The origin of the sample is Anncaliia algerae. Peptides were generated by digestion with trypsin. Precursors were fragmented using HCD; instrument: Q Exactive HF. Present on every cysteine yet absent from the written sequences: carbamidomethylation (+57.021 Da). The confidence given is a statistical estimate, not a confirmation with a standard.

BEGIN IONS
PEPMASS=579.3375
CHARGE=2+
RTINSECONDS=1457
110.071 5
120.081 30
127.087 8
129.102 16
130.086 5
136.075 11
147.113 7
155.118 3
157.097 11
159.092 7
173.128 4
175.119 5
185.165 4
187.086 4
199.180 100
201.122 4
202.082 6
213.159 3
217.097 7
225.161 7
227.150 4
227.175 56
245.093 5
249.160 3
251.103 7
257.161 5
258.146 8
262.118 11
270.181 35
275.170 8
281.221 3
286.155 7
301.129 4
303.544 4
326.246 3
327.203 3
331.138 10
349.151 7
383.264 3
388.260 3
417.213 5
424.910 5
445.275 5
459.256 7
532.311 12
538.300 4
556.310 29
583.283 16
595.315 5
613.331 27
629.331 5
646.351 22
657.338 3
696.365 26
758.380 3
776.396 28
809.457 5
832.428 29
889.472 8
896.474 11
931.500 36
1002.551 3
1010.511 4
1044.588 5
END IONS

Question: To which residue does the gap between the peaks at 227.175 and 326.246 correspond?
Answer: Subtraction gives 99.071, which matches the residue mass of valine (V) (99.068).

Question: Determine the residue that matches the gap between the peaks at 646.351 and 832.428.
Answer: For a gap of 186.077, the match is tryptophan (W), with residue mass 186.079.

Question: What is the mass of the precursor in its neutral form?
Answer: 1156.660 Da, where the mass equals 2 times (m/z − 1.00728).

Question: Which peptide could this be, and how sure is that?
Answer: IIVWNSGIQK
Probability correct: 99%

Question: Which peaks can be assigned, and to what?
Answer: a2 = 199.180, b2 = 227.175, y8 = 931.500, y7 = 832.428, b6-NH3 = 696.365, y6 = 646.351, y1-H2O = 129.102, y5 = 532.311, y2-NH3 = 258.146, y2 = 275.170, immonium W = 159.092, y1 = 147.113, internal-VW = 286.155, internal-NS = 202.082, y4 = 445.275, y2-H2O = 257.161, y1-NH3 = 130.086, y9 = 1044.588, y6-NH3 = 629.331, internal-IV-CO = 185.165, internal-WN = 301.129, y3 = 388.260, b3 = 326.246, internal-IV = 213.159

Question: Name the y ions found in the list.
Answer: y1, y2, y3, y4, y5, y6, y7, y8 and y9.